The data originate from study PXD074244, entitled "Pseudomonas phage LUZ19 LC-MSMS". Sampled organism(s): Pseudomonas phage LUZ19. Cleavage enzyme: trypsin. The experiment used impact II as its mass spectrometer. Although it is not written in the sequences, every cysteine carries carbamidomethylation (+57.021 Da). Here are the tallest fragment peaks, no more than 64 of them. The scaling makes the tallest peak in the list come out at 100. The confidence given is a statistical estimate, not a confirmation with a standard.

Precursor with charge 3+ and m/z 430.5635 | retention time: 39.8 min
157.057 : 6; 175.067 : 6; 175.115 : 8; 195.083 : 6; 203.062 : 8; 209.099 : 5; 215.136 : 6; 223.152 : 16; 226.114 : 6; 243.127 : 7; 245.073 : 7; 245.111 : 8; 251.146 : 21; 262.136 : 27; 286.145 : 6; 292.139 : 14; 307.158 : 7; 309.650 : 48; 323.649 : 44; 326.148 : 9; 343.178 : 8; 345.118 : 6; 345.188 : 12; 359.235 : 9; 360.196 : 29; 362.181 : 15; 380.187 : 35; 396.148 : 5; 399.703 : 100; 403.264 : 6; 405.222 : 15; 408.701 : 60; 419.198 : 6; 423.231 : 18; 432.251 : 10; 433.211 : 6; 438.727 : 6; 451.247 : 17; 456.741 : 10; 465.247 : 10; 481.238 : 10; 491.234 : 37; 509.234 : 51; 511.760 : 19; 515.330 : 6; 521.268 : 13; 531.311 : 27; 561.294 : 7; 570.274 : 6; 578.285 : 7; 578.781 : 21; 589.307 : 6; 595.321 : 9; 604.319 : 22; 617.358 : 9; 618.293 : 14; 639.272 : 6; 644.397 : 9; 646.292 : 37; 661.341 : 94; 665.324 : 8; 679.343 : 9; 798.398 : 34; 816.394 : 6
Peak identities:
a2 223.152
y2-NH3 245.111
b2 251.146
y2 262.136
b5^2 323.649
b3-H2O 362.181
b3 380.187
internal-EEH 396.148
b7-H2O^2 399.703
b7^2 408.701
b8^2 465.247
a4 481.238
b4 509.234
y9-NH3^2 511.760
y5 531.311
a5 618.293
y6 644.397
b5 646.292
b7-H2O 798.398
b7 816.394
Candidates:
- HLEEHLGIVDK	99%
Formula: C57H92N16O18; Intensity explained: 49%; Protein: Major capsid protein (gp32, A9J7B7); Residues: 22-32; Species: Pseudomonas phage; Measured neutral mass: 1288.669 Da; Specificity: one end was not made by the enzyme; Stretches of unproven order: H1-L2, D10-K11